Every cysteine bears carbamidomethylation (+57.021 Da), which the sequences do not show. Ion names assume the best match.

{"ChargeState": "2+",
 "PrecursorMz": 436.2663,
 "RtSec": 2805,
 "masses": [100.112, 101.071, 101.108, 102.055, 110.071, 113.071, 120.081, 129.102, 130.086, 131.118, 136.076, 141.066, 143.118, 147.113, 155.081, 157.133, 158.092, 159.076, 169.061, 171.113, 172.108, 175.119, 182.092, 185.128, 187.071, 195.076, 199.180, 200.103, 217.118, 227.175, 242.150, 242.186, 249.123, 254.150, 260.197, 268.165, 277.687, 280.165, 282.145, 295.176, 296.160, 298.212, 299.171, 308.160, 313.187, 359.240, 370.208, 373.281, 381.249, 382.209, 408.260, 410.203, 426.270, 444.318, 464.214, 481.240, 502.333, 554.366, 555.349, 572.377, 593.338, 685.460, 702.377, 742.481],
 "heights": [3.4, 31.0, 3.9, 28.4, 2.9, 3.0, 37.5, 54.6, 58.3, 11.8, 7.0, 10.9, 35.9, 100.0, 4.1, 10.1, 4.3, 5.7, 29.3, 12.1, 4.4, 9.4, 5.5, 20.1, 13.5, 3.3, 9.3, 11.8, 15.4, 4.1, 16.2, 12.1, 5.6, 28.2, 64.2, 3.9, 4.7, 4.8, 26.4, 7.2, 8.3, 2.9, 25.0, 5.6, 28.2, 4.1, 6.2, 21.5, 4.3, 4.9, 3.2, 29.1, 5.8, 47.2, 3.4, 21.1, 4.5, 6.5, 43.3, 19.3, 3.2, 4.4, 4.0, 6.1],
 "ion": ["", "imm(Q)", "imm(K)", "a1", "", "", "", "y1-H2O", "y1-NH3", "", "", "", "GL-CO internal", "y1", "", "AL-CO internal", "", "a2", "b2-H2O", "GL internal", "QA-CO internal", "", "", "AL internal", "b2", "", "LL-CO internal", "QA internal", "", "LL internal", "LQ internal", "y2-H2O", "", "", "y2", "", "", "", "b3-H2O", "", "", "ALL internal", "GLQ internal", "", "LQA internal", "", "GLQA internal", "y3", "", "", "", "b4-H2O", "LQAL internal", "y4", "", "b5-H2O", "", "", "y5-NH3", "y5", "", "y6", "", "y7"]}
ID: EGLQALLK
Match confidence: secure, 99%
Lower-ranked matches: none
PTMs: none
Chemical formula: C39H70N10O12
Calculated mass: 870.5175 Da
Precursor mass error: +0.7 ppm
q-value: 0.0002
Residues whose order the peaks leave open: none

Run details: The sample comes from Synechococcus elongatus PCC 7942 = FACHB-805. Proteolysis: trypsin. Analysis was carried out on Q Exactive.